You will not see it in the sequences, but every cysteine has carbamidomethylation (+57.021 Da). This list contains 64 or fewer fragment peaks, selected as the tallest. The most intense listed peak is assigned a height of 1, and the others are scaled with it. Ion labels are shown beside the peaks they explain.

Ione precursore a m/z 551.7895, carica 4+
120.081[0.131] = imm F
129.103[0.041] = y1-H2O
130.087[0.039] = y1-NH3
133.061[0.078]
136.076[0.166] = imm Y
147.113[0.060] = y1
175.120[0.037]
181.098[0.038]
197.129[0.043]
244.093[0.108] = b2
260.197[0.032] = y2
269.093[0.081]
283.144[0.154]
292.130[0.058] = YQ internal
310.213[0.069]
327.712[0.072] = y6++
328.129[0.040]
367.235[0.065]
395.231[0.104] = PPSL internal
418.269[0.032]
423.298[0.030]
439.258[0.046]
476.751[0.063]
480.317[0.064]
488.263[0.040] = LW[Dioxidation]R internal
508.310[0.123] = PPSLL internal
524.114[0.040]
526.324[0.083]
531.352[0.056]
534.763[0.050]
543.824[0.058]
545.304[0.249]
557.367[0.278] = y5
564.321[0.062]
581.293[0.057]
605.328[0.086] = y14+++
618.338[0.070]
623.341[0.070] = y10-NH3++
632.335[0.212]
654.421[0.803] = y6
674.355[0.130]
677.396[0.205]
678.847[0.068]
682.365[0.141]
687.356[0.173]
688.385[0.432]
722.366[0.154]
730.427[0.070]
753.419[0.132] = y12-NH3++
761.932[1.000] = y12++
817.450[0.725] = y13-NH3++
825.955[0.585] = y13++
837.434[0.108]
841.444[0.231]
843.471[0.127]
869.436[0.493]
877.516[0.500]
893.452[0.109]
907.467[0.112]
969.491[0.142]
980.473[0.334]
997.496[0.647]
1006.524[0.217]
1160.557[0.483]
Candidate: DQFYQFLW[Dioxidation]RPHPPSLLK - likely
Precursor neutral mass: 2203.129 Da

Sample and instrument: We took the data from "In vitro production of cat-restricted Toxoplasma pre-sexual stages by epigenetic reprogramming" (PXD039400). Species listed for the study: Homo sapiens and Toxoplasma gondii RH. Sample details: strain: RH AP2XII-1 mAID / AP2XI-2 mAID; material: infected human foreskin fibroblast cells; genotype: AP2XII-1 and AP2XI-2 conditional double knockdown (auxin-inducible degron); treatment: indole-3-acetic acid (AP2 depletion); time: 48 h; medium: DMEM with 10% fetal bovine serum. Enzymatic digestion was performed using trypsin. Recorded on Q Exactive HF.